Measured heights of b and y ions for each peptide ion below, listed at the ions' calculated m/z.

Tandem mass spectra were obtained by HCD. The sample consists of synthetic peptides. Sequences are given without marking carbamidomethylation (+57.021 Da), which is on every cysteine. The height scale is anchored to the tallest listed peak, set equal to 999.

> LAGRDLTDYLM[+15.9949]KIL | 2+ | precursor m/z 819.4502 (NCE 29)
- 185.128=15 b2
- 245.186=60 y2
- 373.281=179 y3
- 398.251=30 b4
- 503.254=89 b9^2+
- 513.278=45 b5
- 520.316=60 y4
- 559.796=89 b10^2+
- 626.362=45 b6
- 633.313=104 b11^2+
- 697.361=253 b12^2+
- 727.410=75 b7
- 753.903=999 b13^2+
- 762.908=30 y13^2+
- 796.464=75 y6
- 842.437=313 b8
- 1005.500=194 b9
- 1118.584=418 b10
- 1265.620=388 b11
- 1393.714=60 b12

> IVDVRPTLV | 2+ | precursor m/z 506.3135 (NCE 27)
- 118.086=40 y1
- 213.160=200 b2
- 231.170=30 y2
- 328.187=50 b3
- 391.232=20 b7^2+
- 429.271=30 y4
- 447.774=20 b8^2+
- 583.356=40 b5
- 585.372=50 y5
- 684.440=140 y6
- 781.457=90 b7
- 799.467=999 y7
- 894.541=90 b8
- 898.536=220 y8

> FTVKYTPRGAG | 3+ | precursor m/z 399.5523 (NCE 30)
- 204.098=10 y3
- 229.130=100 y5^2+
- 249.123=140 b2
- 348.192=30 b3
- 360.199=70 y4
- 419.229=10 b7^2+
- 425.233=569 y8^2+
- 457.252=999 y5
- 474.767=80 y9^2+
- 476.287=20 b4
- 525.291=220 y10^2+
- 525.790=140 b9^2+
- 558.299=400 y6
- 639.350=30 b5
- 721.363=899 y7
- 849.458=280 y8

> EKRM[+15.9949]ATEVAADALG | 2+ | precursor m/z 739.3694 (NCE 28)
- 189.123=90 y2
- 260.160=30 y3
- 414.246=30 b3
- 431.708=30 b7^2+
- 446.225=10 y5
- 481.242=80 b8^2+
- 516.761=160 b9^2+
- 517.262=60 y6
- 552.279=150 b10^2+
- 561.281=10 b4
- 609.793=929 b11^2+
- 632.318=10 b5
- 645.311=999 b12^2+
- 674.848=20 y13^2+
- 701.853=470 b13^2+
- 733.366=10 b6
- 862.409=70 b7
- 961.477=100 b8
- 1032.514=90 b9
- 1103.551=60 b10
- 1218.578=50 b11
- 1289.615=80 b12

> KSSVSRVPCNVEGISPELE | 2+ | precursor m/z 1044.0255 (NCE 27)
- 261.145=131 y2
- 487.240=999 y4
- 574.272=657 y5
- 645.368=79 b6
- 672.340=53 b12^2+
- 700.851=158 b13^2+
- 744.436=315 b7
- 757.393=315 b14^2+
- 800.909=421 b15^2+
- 849.436=53 b16^2+
- 873.420=79 y8
- 913.957=473 b17^2+
- 970.499=605 b18^2+
- 979.978=26 y18^2+
- 1115.563=53 b10
- 1214.631=79 b11
- 1343.674=158 b12
- 1513.779=79 b14
- 1600.811=53 b15

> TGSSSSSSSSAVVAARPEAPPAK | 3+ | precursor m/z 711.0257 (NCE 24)
- 147.113=20 y1
- 159.076=230 b2
- 246.108=230 b3
- 315.203=10 y3
- 333.140=80 b4
- 412.255=70 y4
- 420.173=90 b5
- 483.293=60 y5
- 504.285=30 y10^2+
- 507.205=30 b6
- 553.819=40 y11^2+
- 594.237=30 b7
- 603.354=30 y12^2+
- 638.872=50 y13^2+
- 681.269=20 b8
- 682.388=130 y14^2+
- 709.388=40 y7
- 725.904=280 y15^2+
- 769.420=509 y16^2+
- 812.936=819 y17^2+
- 824.892=30 b18^2+
- 856.452=999 y18^2+
- 860.411=30 b19^2+
- 899.968=819 y19^2+
- 936.526=10 y9
- 943.484=549 y20^2+
- 987.000=260 y21^2+
- 1007.563=40 y10
- 1015.511=60 y22^2+
- 1106.632=20 y11
- 1124.507=10 b13
- 1205.700=10 y12

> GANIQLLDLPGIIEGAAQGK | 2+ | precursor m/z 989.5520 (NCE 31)
- 129.066=50 b2
- 147.113=60 y1
- 204.134=70 y2
- 243.109=360 b3
- 332.193=60 y3
- 356.193=290 b4
- 403.230=150 y4
- 474.267=70 y5
- 484.251=80 b5
- 531.289=290 y6
- 597.336=130 b6
- 660.331=220 y7
- 710.420=70 b7
- 773.415=210 y8
- 825.446=80 b8
- 886.499=40 y9
- 938.531=50 b9
- 943.521=80 y10
- 1040.573=999 y11
- 1153.658=210 y12
- 1205.689=20 b12
- 1268.684=250 y13
- 1381.769=200 y14
- 1494.853=110 y15
- 1504.837=10 b15
- 1622.911=30 y16

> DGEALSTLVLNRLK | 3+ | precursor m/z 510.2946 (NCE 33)
- 147.113=140 y1
- 173.056=430 b2
- 260.197=50 y2
- 302.098=340 b3
- 322.216=60 y5^2+
- 371.750=120 y6^2+
- 373.135=210 b4
- 416.298=70 y3
- 428.292=190 y7^2+
- 478.816=250 y8^2+
- 486.219=60 b5
- 522.332=999 y9^2+
- 530.341=350 y4
- 573.251=20 b6
- 578.874=699 y10^2+
- 614.393=879 y11^2+
- 643.425=959 y5
- 674.299=20 b7
- 678.914=220 y12^2+
- 707.425=310 y13^2+
- 742.493=739 y6
- 855.577=300 y7
- 956.625=160 y8
- 1043.657=240 y9
- 1156.741=20 y10

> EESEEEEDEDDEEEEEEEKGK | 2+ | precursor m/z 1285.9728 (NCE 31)
- 147.113=57 y1
- 204.134=799 y2
- 259.092=942 b2
- 332.229=799 y3
- 346.124=771 b3
- 461.272=828 y4
- 475.167=657 b4
- 590.314=771 y5
- 604.210=685 b5
- 719.357=685 y6
- 733.252=514 b6
- 797.816=57 y13^2+
- 848.400=799 y7
- 855.329=86 y14^2+
- 862.295=428 b7
- 919.850=171 y15^2+
- 977.442=571 y8
- 984.372=428 y16^2+
- 1048.893=514 y17^2+
- 1106.485=571 y9
- 1113.414=400 y18^2+
- 1156.930=999 y19^2+
- 1212.920=57 b20^2+
- 1221.391=257 b10
- 1235.527=657 y10
- 1336.418=86 b11
- 1350.554=542 y11
- 1465.581=485 y12
- 1594.624=371 y13
- 1709.651=228 y14
- 1838.693=86 y15

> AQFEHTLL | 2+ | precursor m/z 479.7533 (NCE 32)
- 132.102=410 y1
- 200.103=999 b2
- 245.186=80 y2
- 307.140=30 b5^2+
- 347.171=50 b3
- 357.664=50 b6^2+
- 483.293=380 y4
- 612.335=90 y5
- 613.273=80 b5
- 714.321=260 b6
- 759.404=490 y6
- 827.405=80 b7
- 887.462=30 y7

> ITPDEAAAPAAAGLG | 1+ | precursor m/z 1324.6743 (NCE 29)
- 317.182=10 y4
- 388.219=40 y5
- 556.309=999 y7
- 627.346=180 y8
- 698.336=100 b7
- 769.373=290 b8
- 866.425=20 b9
- 937.463=50 b10
- 1008.500=70 b11
- 1079.537=60 b12
- 1110.543=70 y13
- 1136.558=40 b13
- 1249.642=30 b14

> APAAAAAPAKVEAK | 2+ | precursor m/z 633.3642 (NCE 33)
- 147.113=90 y1
- 169.097=639 b2
- 218.150=250 y2
- 240.134=999 b3
- 311.171=889 b4
- 347.193=90 y3
- 371.727=40 y7^2+
- 382.208=609 b5
- 407.245=30 y8^2+
- 442.764=20 y9^2+
- 446.261=130 y4
- 453.246=500 b6
- 478.282=50 y10^2+
- 513.801=140 y11^2+
- 524.283=210 b7
- 524.793=20 b12^2+
- 549.319=70 y12^2+
- 574.356=80 y5
- 597.846=460 y13^2+
- 621.336=10 b8
- 645.393=30 y6
- 692.373=10 b9
- 742.446=869 y7
- 813.483=430 y8
- 884.520=549 y9
- 919.536=30 b11
- 955.557=470 y10
- 1026.594=260 y11
- 1048.579=80 b12
- 1097.631=290 y12
- 1119.616=20 b13
- 1194.684=10 y13

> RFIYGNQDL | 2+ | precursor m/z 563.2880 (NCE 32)
- 132.102=360 y1
- 247.129=360 y2
- 290.666=20 b4^2+
- 304.177=140 b2
- 319.176=30 b5^2+
- 375.187=40 y3
- 376.198=100 b6^2+
- 417.261=989 b3
- 440.227=60 b7^2+
- 489.230=190 y4
- 497.741=30 b8^2+
- 580.324=999 b4
- 637.346=519 b5
- 709.315=20 y6
- 751.389=709 b6
- 879.447=410 b7
- 994.474=639 b8